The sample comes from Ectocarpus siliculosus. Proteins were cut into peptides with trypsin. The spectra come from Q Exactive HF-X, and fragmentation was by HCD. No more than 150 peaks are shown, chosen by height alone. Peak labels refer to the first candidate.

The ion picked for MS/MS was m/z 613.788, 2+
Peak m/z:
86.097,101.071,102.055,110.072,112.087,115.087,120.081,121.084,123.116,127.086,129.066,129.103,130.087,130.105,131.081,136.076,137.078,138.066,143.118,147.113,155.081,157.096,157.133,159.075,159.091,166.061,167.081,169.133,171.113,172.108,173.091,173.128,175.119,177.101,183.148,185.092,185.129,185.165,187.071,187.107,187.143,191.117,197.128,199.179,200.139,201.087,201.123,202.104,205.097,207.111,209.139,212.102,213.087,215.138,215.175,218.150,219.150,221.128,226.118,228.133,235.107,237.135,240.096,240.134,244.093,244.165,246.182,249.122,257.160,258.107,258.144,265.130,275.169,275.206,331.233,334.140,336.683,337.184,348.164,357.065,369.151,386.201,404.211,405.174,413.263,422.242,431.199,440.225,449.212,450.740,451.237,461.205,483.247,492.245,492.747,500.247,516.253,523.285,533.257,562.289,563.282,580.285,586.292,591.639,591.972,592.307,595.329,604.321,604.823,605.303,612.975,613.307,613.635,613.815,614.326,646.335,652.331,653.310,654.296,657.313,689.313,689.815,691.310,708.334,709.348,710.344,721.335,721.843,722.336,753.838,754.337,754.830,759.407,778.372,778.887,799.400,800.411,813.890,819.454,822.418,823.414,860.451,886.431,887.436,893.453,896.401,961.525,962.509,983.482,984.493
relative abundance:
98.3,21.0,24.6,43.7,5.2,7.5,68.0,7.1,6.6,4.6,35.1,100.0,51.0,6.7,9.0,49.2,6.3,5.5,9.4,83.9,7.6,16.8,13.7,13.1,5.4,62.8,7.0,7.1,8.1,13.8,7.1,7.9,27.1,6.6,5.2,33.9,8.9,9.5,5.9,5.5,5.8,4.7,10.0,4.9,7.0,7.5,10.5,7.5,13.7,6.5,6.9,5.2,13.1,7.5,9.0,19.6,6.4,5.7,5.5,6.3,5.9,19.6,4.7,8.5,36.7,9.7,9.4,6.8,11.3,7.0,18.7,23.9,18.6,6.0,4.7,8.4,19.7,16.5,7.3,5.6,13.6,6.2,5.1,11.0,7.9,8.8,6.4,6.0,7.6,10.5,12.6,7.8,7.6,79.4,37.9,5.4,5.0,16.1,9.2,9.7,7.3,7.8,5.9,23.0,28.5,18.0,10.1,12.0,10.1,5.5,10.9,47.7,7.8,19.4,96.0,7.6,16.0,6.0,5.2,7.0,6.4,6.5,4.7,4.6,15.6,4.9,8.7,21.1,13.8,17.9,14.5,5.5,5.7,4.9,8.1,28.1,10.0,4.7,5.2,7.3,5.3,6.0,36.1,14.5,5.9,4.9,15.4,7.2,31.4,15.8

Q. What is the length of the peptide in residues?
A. Residue count: 11.

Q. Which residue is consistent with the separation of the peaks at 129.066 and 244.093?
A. The gap amounts to 115.027; the matching residue is aspartate (D) at residue mass 115.027.

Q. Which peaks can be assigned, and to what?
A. y1 (147.113); y2 (275.169); y3 (422.242); y4 (523.285); y5 (652.331); y6 (799.400); y7 (886.431); y8 (983.482); y8^2+ (492.245); b2 (129.066); b3 (244.093); y1-18 (129.103); y1-17 (130.087); y2-18 (257.160); y2-17 (258.144); a2 (101.071); internal-PSFE (461.205); immonium E (102.055); immonium F (120.081); immonium F M+1 (121.084); y1-18 M+1 (130.105); y8^2+ M+1 (492.747); y7 M+1 (887.436); y8 M+1 (984.493)

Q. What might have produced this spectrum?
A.
* AGDPSFETFQK: 99%

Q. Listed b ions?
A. b2 and b3.